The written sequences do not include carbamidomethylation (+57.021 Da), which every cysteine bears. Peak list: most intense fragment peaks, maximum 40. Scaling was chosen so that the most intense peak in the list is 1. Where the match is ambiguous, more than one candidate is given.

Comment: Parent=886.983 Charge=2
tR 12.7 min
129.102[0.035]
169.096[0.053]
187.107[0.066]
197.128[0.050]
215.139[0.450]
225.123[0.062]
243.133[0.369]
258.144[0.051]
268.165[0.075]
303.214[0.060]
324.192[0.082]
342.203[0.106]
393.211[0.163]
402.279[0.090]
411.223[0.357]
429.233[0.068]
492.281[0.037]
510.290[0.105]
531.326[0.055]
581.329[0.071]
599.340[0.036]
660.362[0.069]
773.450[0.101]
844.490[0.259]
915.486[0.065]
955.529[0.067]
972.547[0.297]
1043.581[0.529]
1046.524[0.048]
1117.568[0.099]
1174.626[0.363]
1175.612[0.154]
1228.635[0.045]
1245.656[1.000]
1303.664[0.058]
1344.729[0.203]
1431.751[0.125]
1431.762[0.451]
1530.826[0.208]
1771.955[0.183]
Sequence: EIVSVAMAQALEEVRK (firm)
Formula: C76H133N21O25S; Matched intensity: 84%; Cleavages seen: 13 of 15; Neutral mass: 1771.951 Da
Assigned peaks:
1245.656,y_11+
1043.581,y_9+
1431.762,y_13+
215.139,a_2+
243.133,b_2+
1174.626,y_10+
411.223,b_4-H2O+
972.547,y_8+
844.490,y_7+
1530.826,y_14+
1344.729,y_12+
342.203,b_3+
510.290,b_5-H2O+
773.450,y_6+
402.279,y_3+
324.192,b_3-H2O+
581.329,b_6-H2O+
660.362,y_5+
429.233,b_4+
955.529,y_8-NH3+
187.107,VS internal
225.123,b_2-H2O+
303.214,y_2+
531.326,y_4+
169.096,VS-H2O internal
258.144,SVA internal
1228.635,y_11-NH3+
599.340,b_6+
129.102,y_1-H2O+

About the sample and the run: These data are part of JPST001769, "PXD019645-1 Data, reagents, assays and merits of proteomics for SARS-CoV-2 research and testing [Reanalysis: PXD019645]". Digestion protease: trypsin. Tandem mass spectra were obtained on Orbitrap Fusion Lumos.